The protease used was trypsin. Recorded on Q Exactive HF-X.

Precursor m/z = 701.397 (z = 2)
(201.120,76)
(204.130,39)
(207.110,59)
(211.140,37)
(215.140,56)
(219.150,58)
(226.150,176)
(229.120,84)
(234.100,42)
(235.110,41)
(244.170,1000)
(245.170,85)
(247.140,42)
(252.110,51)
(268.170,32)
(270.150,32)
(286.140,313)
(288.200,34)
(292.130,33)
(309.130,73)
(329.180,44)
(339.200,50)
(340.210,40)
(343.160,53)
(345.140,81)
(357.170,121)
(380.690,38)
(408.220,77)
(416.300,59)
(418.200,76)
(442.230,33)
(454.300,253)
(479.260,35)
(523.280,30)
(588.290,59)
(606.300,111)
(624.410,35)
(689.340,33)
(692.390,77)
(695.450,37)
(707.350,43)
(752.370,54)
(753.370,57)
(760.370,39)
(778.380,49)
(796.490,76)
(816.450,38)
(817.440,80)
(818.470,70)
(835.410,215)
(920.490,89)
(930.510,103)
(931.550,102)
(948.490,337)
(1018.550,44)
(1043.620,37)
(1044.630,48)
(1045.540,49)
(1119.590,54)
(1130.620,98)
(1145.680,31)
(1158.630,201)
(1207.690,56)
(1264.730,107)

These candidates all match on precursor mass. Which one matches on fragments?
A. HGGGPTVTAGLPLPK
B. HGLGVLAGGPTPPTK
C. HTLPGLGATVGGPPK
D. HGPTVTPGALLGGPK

A, sequence HGGGPTVTAGLPLPK. How many b and y ions does each candidate match? 18 for A, 2 for B, 3 for C and 4 for D.

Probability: 0.99
Annotation:
234.100 → b3-H2O
244.170 → y2
252.110 → b3
309.130 → b4
329.180 → VTAG internal
380.690 → b9-H2O++
418.200 → b10++
454.300 → y4
523.280 → b12++
588.290 → b7-H2O
606.300 → b7
624.410 → y6
689.340 → b8-H2O
692.390 → parent-H2O++
695.450 → y7
707.350 → b8
760.370 → b9-H2O
778.380 → b9
796.490 → y8
835.410 → b10
948.490 → b11
1045.540 → b12
1158.630 → b13
1207.690 → y13
1264.730 → y14